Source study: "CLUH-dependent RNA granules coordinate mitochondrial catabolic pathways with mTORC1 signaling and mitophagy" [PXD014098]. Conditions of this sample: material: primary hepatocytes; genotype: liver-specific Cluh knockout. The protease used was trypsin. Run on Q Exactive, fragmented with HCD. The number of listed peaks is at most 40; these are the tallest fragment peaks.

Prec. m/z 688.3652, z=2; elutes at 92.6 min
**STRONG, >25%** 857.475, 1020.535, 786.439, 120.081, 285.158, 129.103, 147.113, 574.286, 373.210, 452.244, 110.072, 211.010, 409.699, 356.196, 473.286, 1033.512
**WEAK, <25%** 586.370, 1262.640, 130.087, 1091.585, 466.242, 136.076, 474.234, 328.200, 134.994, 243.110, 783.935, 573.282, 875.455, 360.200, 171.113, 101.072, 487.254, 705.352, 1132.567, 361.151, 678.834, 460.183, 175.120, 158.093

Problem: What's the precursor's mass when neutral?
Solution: Mass (neutral) 1374.716 Da, computed as (m/z − 1.00728) × 2.

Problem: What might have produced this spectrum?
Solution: IGNAYAVLSNPEK [0.99]

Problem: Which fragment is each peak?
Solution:
  147.113 y1
  373.210 y3
  487.254 y4
  574.286 y5
  786.439 y7
  857.475 y8
  1020.535 y9
  1091.585 y10
  1262.640 y12
  171.113 b2
  285.158 b3
  356.196 b4
  129.103 y1-H2O
  130.087 y1-NH3
  328.200 a4
  243.110 internal GNA
  136.076 Imm-Y

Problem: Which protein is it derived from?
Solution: DnaJ homolog subfamily B member 14 (Dnajb14, Q149L6), residues 152 to 164.

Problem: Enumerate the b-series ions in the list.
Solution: b2, b3 and b4.

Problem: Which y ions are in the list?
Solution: y1, y3, y4, y5, y7, y8, y9, y10 and y12.

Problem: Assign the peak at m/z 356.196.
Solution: That peak, m/z 356.196, is b4: the first 4 residues (IGNA), charge 1+.